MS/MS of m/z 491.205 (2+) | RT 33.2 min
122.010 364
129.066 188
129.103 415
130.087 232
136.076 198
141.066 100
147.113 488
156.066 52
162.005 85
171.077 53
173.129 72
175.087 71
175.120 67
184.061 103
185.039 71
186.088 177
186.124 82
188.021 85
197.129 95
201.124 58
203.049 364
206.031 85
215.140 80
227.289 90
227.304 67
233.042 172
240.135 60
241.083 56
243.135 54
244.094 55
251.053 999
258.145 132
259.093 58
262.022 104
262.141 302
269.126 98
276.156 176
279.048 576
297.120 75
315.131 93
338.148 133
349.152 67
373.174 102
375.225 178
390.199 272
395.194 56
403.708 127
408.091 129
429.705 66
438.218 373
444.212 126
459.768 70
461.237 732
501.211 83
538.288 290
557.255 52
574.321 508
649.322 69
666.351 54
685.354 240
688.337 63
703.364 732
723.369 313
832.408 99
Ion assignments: 147.113 is y1 | 276.156 is y2 | 390.199 is y3 | 461.237 is y4 | 574.321 is y5 | 703.364 is y6 | 832.408 is y7 | 279.048 is b2 | 408.091 is b3 | 129.103 is y1-H2O | 130.087 is y1-NH3 | 258.145 is y2-H2O | 373.174 is y3-NH3 | 444.212 is y4-NH3 | 685.354 is y6-H2O | 122.010 is a1 | 251.053 is a2 | 186.088 is internal AN | 215.140 is internal EI-CO | 241.083 is internal EE-H2O | 243.135 is internal EI | 244.094 is internal NE | 259.093 is internal EE | 297.120 is internal ANE-H2O | 315.131 is internal ANE
First choice: C(mmts)EEIANEK, 99%
Modifications: methylthio (MMTS) blocking on C1 | Share of listed intensity explained: 60% | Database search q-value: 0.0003 | Order not shown by the fragments: none

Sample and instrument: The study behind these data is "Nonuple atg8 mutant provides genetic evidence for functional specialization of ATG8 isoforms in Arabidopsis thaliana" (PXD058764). organism=Arabidopsis thaliana. Recorded for this sample: strain: Col-0; material: seedlings, 7-day-old; extract: streptavidin pull-down of biotinylated proteins, on-bead trypsin digest. The proteins were cleaved with trypsin. Spectra from Orbitrap Exploris 480, fragmentation method HCD.